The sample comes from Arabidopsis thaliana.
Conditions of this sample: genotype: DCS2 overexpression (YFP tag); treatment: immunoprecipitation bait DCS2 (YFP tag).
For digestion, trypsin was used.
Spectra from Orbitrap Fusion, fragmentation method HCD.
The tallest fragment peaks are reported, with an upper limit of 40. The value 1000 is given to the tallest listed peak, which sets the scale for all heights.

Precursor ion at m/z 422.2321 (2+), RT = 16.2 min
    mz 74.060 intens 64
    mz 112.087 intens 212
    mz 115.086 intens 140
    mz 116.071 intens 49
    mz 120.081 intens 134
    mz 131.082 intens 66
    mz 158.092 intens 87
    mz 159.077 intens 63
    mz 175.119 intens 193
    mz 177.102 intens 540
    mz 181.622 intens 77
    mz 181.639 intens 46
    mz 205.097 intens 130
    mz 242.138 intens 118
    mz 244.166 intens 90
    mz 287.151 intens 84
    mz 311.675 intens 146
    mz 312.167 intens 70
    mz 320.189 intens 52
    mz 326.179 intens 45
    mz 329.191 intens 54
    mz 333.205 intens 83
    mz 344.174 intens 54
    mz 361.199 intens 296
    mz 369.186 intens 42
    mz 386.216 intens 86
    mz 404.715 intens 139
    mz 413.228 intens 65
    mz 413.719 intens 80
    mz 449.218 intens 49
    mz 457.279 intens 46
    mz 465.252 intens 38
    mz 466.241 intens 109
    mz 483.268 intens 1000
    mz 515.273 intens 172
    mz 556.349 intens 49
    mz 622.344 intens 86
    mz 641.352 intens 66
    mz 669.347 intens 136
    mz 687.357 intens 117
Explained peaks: 175.12 -> y1 +R | 329.19 -> y3 +PG | 386.22 -> y4 +G | 483.27 -> y5 +P | 242.14 -> y5^2+ | 320.19 -> y6^2+ +R | 205.10 -> b2 +GF | 361.20 -> b3 +R | 515.27 -> b5 +PG | 669.35 -> b7 +PG | 158.09 -> y1-17 | 312.17 -> y3-17 | 369.19 -> y4-17 | 466.24 -> y5-17 | 622.34 -> y6-17 | 311.68 -> y6-17^2+ | 344.17 -> b3-17 | 177.10 -> a2 | 333.21 -> a3 | 641.35 -> a7 | 413.23 -> prec-18^2+ | 413.72 -> prec-17^2+ | 112.09 -> imm(R-17) | 120.08 -> imm(F)
Leading candidate: GFRPGPGR, probability 99%
Precursor error: -1.7 ppm; Share of listed intensity explained: 78%; Bonds covered: 5 of 7; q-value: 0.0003; Precursor neutral mass: 842.450 Da; Stretches of unproven order: G1-F2, P6-G7